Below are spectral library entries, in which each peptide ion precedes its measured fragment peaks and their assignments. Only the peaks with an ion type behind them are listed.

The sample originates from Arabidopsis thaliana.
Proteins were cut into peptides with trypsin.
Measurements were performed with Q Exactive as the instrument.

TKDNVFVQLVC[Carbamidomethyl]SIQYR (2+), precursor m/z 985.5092
<pre>
136.076 [147] "imm(Y)"
175.120 [344] "y1"
230.076 [120] "internal DN"
329.146 [103] "internal DNV"
442.194 [115] "b4-NH3"
558.285 [110] "b5"
826.389 [317] "y6"
925.453 [304] "y7"
1038.540 [250] "y8"
1149.567 [96] "y9-NH3"
1166.600 [773] "y9"
1265.671 [560] "y10"
1412.733 [999] "y11"
1511.808 [77] "y12"
1625.843 [149] "y13"
1740.881 [184] "y14"
</pre>
Probability correct: 99%

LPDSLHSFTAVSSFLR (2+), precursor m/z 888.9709
<pre>
143.118 [19] "internal AV-CO"
171.112 [78] "internal AV"
173.128 [19] "internal SL-CO"
175.119 [443] "y1"
183.149 [169] "a2"
201.123 [125] "internal SL"
213.087 [185] "internal PD"
225.099 [98] "internal HS"
261.160 [18] "internal FL"
282.108 [79] "internal PDS-H2O"
300.119 [159] "internal PDS"
326.172 [38] "b3"
395.194 [95] "b4-H2O"
413.199 [203] "b4"
550.261 [20] "internal PDSLH"
609.329 [18] "y5"
617.326 [104] "y11-H2O²⁺"
626.321 [42] "y11²⁺"
663.352 [40] "b6"
779.446 [99] "y7"
832.426 [132] "y15²⁺"
880.491 [346] "y8"
1027.560 [495] "y9"
1114.589 [999] "y10"
1233.635 [19] "y11-H2O"
1251.655 [629] "y11"
1364.749 [18] "y12"
1566.799 [41] "y14"
</pre>
Probability correct: 99%